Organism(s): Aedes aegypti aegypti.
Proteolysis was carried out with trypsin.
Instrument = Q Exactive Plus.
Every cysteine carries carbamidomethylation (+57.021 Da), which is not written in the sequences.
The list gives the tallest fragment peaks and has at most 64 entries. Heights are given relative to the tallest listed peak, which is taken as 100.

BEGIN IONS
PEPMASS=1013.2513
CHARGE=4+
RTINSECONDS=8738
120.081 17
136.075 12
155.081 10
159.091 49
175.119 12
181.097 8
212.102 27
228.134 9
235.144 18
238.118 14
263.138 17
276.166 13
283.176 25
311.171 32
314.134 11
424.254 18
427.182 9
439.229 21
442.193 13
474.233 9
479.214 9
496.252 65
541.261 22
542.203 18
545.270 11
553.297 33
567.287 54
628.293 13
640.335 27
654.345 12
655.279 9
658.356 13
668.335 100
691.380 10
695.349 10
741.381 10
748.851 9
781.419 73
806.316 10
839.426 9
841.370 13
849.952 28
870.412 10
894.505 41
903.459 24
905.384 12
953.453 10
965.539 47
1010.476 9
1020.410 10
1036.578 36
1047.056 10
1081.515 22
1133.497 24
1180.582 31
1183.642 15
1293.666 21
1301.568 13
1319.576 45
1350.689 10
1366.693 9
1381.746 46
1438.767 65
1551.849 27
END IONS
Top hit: VYESPDDVDLWPGGVLESPTDGAVIGPTFAALLTAGYTR (99%)
Mods: none | Share of listed intensity explained: 73% | Measured neutral mass: 4048.976 Da | Order not shown by the fragments: V1-Y2, E3-S4, P5-D7, P12-V24, P27-T28
Explained peaks:
y1	175.119
y2	276.166
y3	439.229
y4	496.252
y5	567.287
y6	668.335
y7	781.419
y8	894.505
y9	965.539
y10	1036.578
y11	1183.642
y13	1381.746
y13++	691.380
y14	1438.767
y15	1551.849
b2	263.138
b4	479.214
b7	806.316
b8	905.384
b9	1020.410
b10	1133.497
b11	1319.576
b11-H2O	1301.568
a2	235.144
PG internal	155.081
PGG internal	212.102
GAV internal	228.134
PGGV internal	311.171
ESP internal	314.134
PGGVL internal	424.254
PDDV internal	427.182
PTDGA internal	442.193
PTDGAV internal	541.261
PGGVLE internal	553.297
Imm-F	120.081
Imm-Y	136.075
Imm-W	159.091